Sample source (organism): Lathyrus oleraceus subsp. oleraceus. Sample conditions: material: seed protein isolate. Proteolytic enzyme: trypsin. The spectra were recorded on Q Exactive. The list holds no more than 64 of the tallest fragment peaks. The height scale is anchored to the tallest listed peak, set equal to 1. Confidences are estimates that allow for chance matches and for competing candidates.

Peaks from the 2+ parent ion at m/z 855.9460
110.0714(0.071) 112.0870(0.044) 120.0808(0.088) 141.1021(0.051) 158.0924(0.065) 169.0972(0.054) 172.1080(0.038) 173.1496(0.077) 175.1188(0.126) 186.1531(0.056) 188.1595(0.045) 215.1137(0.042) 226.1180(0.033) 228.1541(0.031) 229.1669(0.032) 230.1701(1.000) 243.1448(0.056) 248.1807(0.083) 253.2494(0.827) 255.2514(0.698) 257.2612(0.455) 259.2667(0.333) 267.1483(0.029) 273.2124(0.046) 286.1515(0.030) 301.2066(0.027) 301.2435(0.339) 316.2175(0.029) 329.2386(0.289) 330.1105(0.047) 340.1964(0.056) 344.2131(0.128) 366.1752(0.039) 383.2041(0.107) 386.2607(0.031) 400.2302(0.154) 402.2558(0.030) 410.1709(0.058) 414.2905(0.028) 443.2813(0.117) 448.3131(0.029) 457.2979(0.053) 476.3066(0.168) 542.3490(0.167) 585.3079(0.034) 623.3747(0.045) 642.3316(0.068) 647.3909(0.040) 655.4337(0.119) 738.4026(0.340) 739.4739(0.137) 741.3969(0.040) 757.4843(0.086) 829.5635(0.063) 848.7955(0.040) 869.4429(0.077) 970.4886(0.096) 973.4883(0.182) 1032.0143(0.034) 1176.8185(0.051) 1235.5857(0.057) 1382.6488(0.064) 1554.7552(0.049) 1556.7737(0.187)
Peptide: (+229.16)-VFFDMTVGGQPAGR
Estimated probability: 99%
Other candidates: none
Elemental formula: C74[13C]4H120N19[15N]O21S | Calculated mass: 1709.8762 Da | Precursor error: +0.7 ppm | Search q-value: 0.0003 | Protein match: Peptidyl-prolyl cis-trans isomerase (KIW84_074055, A0A9D4VQB0) | Protein's organism: Pisum sativum | Neutral mass: 1709.877 Da
Assigned peaks: [(112.0870, "immonium R-17"), (120.0808, "immonium F"), (158.0924, "y1-17"), (175.1188, "y1"), (215.1137, "y2-17"), (226.1180, "int(PAG)"), (230.1701, "cleaved tag"), (286.1515, "y3-17"), (301.2435, "a1"), (329.2386, "b1"), (383.2041, "y4-17"), (400.2302, "y4"), (410.1709, "int(FFD)"), (448.3131, "a2"), (476.3066, "b2"), (585.3079, "y6"), (623.3747, "b3"), (642.3316, "y7"), (738.4026, "b4"), (741.3969, "y8"), (869.4429, "b5"), (970.4886, "b6"), (973.4883, "y10"), (1235.5857, "y12"), (1382.6488, "y13")]